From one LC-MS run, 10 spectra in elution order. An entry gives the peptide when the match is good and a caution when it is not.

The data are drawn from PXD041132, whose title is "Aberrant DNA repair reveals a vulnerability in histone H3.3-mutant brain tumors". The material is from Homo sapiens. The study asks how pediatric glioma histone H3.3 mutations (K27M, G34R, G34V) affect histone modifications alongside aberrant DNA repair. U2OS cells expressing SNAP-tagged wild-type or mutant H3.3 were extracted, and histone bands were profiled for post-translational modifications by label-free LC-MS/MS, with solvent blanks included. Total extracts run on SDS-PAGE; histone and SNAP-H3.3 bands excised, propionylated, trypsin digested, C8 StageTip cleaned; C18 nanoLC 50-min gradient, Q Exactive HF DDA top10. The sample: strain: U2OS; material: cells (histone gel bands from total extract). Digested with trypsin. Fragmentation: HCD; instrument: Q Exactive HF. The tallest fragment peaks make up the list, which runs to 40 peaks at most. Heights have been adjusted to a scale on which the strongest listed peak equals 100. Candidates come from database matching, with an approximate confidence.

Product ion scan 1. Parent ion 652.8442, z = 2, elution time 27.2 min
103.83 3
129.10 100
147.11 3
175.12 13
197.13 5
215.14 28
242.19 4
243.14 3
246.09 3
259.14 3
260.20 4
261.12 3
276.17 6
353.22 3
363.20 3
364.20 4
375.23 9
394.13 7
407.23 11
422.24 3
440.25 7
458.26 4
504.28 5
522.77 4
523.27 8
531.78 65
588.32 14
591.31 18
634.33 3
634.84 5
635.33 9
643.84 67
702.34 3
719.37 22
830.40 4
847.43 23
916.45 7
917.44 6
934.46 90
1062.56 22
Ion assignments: y8 at 934.46; p-H2O++ at 643.84; y9++ at 531.78; a2 at 215.14; y7 at 847.43; y6 at 719.37; y9 at 1062.56; y5 at 591.31; y10++ at 588.32; y1 at 175.12; y3 at 375.23; y9-NH3++ at 523.27; b4-H2O at 440.25; y8-H2O at 916.45; y2 at 276.17; y8-NH3 at 917.44; y4 at 504.28; y9-H2O++ at 522.77; y7-NH3 at 830.40; b4 at 458.26; int(IK) at 242.19; b2 at 243.14; b3-H2O at 353.22; y6-NH3 at 702.34; y2-NH3 at 259.14
Potential peptides:
* EIKSQQSEVTR (0.99)

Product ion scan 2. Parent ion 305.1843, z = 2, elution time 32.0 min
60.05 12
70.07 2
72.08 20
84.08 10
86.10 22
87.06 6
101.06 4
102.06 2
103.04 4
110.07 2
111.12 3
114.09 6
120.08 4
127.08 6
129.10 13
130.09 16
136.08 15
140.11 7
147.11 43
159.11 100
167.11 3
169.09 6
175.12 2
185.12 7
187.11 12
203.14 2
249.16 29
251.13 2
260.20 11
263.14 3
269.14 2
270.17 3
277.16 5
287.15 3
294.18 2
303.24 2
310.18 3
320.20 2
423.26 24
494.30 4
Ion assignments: -
Potential peptides: not identified

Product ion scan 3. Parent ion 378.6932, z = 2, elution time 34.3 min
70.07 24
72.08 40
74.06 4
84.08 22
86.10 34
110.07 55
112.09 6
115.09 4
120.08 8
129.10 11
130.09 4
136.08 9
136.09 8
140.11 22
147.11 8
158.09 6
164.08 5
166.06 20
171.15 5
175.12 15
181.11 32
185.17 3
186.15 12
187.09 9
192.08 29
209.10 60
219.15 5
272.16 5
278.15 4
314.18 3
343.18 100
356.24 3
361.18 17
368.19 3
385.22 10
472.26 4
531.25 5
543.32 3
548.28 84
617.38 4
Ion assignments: -
Potential peptides: unassigned

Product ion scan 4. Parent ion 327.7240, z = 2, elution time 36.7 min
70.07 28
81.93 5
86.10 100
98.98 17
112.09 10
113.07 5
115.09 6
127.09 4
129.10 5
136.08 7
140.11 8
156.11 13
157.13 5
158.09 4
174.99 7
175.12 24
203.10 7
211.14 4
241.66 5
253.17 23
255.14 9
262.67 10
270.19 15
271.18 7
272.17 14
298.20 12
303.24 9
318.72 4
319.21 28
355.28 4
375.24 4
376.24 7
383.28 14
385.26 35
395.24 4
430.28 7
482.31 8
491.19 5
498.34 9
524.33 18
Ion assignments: -
Potential peptides: unassigned

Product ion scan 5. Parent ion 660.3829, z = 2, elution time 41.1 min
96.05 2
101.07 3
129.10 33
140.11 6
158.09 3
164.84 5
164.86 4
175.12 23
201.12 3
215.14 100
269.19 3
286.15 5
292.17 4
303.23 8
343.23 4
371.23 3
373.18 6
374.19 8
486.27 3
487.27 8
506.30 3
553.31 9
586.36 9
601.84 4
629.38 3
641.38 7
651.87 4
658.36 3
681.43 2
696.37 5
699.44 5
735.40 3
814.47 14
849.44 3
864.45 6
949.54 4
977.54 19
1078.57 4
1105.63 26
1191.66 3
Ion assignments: y2 at 215.14; b9 at 1105.63; b8 at 977.54; b7 at 814.47; b5 at 586.36; b9++ at 553.31; b6 at 699.44; b10++ at 601.84; y8 at 949.54; int(YK) at 292.17; p-NH3++ at 651.87; y9 at 1078.57; y3 at 343.23; b3 at 371.23; y10 at 1191.66; y4 at 506.30; b6-H2O at 681.43
Potential peptides:
* KLESKLDYKPV (0.99)

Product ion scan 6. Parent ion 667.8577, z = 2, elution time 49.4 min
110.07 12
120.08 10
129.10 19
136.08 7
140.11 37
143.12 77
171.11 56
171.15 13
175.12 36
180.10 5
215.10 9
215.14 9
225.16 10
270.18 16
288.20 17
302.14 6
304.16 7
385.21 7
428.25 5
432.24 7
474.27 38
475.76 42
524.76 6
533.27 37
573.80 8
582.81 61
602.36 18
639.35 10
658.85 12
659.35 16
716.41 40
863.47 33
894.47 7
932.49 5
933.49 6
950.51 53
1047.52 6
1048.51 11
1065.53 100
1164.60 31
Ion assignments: y9 at 1065.53; a2 at 143.12; y10++ at 582.81; b2 at 171.11; y8 at 950.51; y8++ at 475.76; y6 at 716.41; y4 at 474.27; y9++ at 533.27; y1 at 175.12; y7 at 863.47; y10 at 1164.60; y5 at 602.36; b3 at 270.18; p-NH3++ at 659.35; p-H2O++ at 658.85; y9-NH3 at 1048.51; imm(F) at 120.08; y11++ at 639.35; int(VD) at 215.10; y10-H2O++ at 573.80; y7++ at 432.24; y2 at 304.16; b4 at 385.21; y8-NH3 at 933.49; y9-NH3++ at 524.76; int(VDS) at 302.14; y9-H2O at 1047.52; int(KGLE) at 428.25; y8-H2O at 932.49
Potential peptides:
* GLVDSFNKGLER (0.99)

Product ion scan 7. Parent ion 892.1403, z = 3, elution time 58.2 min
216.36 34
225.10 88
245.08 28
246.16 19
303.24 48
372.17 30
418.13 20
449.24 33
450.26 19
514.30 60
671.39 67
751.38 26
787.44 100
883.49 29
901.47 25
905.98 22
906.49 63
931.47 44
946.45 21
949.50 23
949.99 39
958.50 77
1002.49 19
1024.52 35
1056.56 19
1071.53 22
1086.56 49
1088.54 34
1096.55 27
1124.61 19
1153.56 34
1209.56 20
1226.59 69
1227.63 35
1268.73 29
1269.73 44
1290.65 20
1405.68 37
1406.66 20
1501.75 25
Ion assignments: y7 at 787.44; y9 at 958.50; y10 at 1086.56; b12 at 1269.73; y13 at 1405.68; y14-NH3++ at 751.38; y14-NH3 at 1501.75; y8 at 901.47; y12 at 1290.65; y2 at 246.16
Potential peptides:
* ETAKRPVGGFLLDGFQGNPTTLEAR (0.90)

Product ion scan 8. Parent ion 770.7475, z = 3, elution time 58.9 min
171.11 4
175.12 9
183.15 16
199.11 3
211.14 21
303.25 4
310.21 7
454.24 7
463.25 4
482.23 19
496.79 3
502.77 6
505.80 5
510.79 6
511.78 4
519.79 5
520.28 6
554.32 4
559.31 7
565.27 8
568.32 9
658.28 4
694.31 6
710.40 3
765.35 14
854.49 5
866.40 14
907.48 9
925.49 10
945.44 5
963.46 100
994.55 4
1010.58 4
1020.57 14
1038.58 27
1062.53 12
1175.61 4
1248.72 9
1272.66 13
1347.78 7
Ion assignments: -
Potential peptides: unassigned

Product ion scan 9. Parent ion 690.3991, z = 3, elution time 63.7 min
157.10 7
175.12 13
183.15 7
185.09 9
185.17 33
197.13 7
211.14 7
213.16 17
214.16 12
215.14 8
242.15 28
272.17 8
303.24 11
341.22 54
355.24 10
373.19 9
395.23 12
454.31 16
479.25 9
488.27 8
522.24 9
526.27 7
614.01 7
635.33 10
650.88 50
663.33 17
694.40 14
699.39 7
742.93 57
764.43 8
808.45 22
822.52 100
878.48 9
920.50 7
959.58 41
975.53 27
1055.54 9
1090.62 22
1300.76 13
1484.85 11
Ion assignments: y7 at 822.52; y13++ at 742.93; b3 at 341.22; y11++ at 650.88; y8 at 959.58; a2 at 185.17; int(IQ) at 242.15; y14++ at 808.45; y9 at 1090.62; int(PSPIMH) at 663.33; b2 at 213.16; b4 at 454.31; y12++ at 694.40; y11 at 1300.76; y1 at 175.12; int(PSPI) at 395.23; int(IQ-CO) at 214.16; y13 at 1484.85; int(IQL) at 355.24; int(PIMH) at 479.25; int(QLM) at 373.19; int(PS) at 185.09; y2 at 272.17; int(PSPIM) at 526.27; int(PI) at 211.14; int(PI-CO) at 183.15; int(PS-CO) at 157.10; y16-NH3++ at 920.50
Potential peptides:
* VIQLMPSPIMHPLILNPR (0.99)

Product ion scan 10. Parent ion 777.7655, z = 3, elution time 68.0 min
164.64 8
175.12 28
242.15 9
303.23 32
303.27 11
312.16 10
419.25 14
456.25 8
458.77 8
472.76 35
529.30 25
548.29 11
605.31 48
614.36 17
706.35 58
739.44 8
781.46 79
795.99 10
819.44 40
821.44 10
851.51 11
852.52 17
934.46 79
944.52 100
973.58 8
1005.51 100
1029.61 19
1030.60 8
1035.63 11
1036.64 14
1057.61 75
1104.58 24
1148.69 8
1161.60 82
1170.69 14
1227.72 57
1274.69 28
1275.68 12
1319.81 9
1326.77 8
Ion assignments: y9 at 1005.51; b8 at 944.52; y11 at 1161.60; b7 at 781.46; y8 at 934.46; b9 at 1057.61; y6 at 706.35; b11 at 1227.72; y5 at 605.31; y7 at 819.44; b8++ at 472.76; y12 at 1274.69; y1 at 175.12; b9++ at 529.30; y10 at 1104.58; a9 at 1029.61; b11++ at 614.36; y3 at 419.25; b10 at 1170.69; y4 at 548.29; int(PVD) at 312.16; b12 at 1326.77
Potential peptides:
* LRVTPVDYLLGVADLTGELMR (0.99)